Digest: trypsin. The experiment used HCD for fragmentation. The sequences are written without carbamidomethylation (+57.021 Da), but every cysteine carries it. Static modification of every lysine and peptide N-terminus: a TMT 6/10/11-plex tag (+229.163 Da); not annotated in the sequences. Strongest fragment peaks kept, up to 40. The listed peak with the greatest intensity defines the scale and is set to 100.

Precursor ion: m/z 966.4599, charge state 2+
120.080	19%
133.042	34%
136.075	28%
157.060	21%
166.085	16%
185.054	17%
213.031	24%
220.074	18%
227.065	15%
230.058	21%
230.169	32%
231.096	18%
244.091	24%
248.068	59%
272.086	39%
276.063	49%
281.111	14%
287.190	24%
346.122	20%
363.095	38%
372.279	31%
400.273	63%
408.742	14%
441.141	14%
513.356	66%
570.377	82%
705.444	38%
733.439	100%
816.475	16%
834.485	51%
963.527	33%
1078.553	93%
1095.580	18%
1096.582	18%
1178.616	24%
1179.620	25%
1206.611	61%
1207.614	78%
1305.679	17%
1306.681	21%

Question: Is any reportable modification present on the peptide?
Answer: No reportable modification.

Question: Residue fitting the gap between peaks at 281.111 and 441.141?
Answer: gap=160.030; residue=cysteine (C) with carbamidomethylation; residue mass=160.031

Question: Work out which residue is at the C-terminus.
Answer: That is phenylalanine (F).

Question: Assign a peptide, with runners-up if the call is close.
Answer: GILGYTEDQVVSCDF
Conf.: 99%

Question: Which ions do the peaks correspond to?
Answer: 120.080 -> F immonium; 133.042 -> C(cam) immonium; 136.075 -> Y immonium; 166.085 -> y1; 220.074 -> int SC-28; 230.058 -> int SC-18; 230.169 -> cleaved tag; 231.096 -> int TE; 244.091 -> int DQ; 248.068 -> int SC; 276.063 -> int CD; 281.111 -> y2; 287.190 -> b1; 346.122 -> int TED; 363.095 -> int SCD; 372.279 -> a2; 400.273 -> b2; 441.141 -> y3; 513.356 -> b3; 570.377 -> b4; 705.444 -> a5; 733.439 -> b5; 816.475 -> b6-18; 834.485 -> b6; 963.527 -> b7; 1078.553 -> b8; 1178.616 -> a9; 1179.620 -> a9 13C; 1206.611 -> b9; 1207.614 -> b9 13C; 1305.679 -> b10; 1306.681 -> b10 13C

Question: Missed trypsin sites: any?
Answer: Missed cleavages: none.

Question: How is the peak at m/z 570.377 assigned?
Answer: m/z 570.377 = b4; the first 4 residues (GILG), charge 1+.

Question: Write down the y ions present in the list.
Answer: y1, y2 and y3.

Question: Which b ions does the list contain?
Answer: b1, b2, b3, b4, b5, b6, b7, b8, b9 and b10.